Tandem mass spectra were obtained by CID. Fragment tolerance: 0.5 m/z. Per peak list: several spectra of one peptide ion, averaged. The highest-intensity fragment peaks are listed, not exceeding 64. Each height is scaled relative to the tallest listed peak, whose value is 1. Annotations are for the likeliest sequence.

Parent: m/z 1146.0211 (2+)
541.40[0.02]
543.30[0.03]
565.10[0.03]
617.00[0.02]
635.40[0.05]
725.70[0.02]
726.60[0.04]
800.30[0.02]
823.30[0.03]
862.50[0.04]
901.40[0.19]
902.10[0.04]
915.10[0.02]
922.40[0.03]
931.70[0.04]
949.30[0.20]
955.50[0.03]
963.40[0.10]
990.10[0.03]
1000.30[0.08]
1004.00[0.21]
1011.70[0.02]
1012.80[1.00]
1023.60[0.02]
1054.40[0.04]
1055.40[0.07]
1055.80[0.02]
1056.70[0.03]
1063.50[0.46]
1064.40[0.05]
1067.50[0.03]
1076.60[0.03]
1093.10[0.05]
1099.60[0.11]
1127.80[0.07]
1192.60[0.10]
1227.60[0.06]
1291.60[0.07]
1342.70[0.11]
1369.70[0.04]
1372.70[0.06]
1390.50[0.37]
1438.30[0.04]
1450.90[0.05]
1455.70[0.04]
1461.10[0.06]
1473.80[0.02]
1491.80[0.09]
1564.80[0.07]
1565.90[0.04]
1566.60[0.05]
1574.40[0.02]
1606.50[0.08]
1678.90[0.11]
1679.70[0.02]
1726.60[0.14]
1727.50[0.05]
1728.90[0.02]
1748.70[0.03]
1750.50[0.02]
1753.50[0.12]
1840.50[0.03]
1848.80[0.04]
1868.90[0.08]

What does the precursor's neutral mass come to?
It is 2290.028 Da, since (m/z − 1.00728) × 2 gives that value.

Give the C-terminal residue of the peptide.
It is phenylalanine (F).

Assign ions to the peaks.
| m/z | ion |
|---|---|
| 800.30 | y7 |
| 901.40 | y8 +T |
| 1000.30 | y9 +V |
| 1099.60 | y10 +V |
| 1227.60 | y11 +Q |
| 1342.70 | y12 +D |
| 1455.70 | y13 +I |
| 1726.60 | y16 +PSS |
| 565.10 | b5 |
| 949.30 | b9 |
| 1192.60 | b11 +DQ |
| 1291.60 | b12 +V |
| 1390.50 | b13 +V |
| 1491.80 | b14 +T |
| 1606.50 | b15 +D |
| 1753.50 | b16 +F |
| 1868.90 | b17 +D |
| 1372.70 | b13-H2O |
| 1473.80 | b14-H2O |
| 1727.50 | y16 iso1 |

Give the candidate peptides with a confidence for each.
FSSENPSSIDQVVTDFDGVTF, secure, 99%

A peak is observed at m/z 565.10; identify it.
Assignment for m/z 565.10: b5, i.e. the first 5 residues (FSSEN), charge 1+.

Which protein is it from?
Actin-related protein 2/3 complex subunit 2 (arc2, O14241), residues 19 to 39.